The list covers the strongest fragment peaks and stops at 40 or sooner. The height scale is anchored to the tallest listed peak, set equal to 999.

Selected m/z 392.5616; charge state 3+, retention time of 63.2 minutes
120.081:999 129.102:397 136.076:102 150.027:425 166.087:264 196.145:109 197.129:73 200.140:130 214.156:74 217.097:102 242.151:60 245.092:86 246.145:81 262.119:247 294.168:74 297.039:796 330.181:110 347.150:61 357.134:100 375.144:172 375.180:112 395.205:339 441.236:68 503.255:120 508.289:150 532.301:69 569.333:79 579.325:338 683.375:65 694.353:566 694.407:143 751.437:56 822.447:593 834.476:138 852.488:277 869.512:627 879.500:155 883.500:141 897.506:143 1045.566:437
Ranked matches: {"RHFKNTLIF": "99%"}
Modifications: none; Formula: C56H86N16O12; Calculated monoisotopic mass: 1174.6611 Da; Precursor mass error: +1.6 ppm; Explained intensity: 27%; Bond coverage: 6 of 8; From protein: Transmembrane protein 87B (TMEM87B, Q96K49); Residues the ladder does not order: R1-H2, T6-L7
Fragment assignments: imm F = 120.081, y1 = 166.087, b2 = 294.168, b3 = 441.236, b4 = 569.333, b5 = 683.375, a7 = 869.512, b7-H2O = 879.500, b7 = 897.506

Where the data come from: Biological source: Homo sapiens. Sample conditions: material: primary tumor tissue (colon); clinical group: colorectal adenocarcinoma; extract: HLA class I peptides (W6/32 immunoprecipitation). Protease: none. Data were collected on Orbitrap Ascend.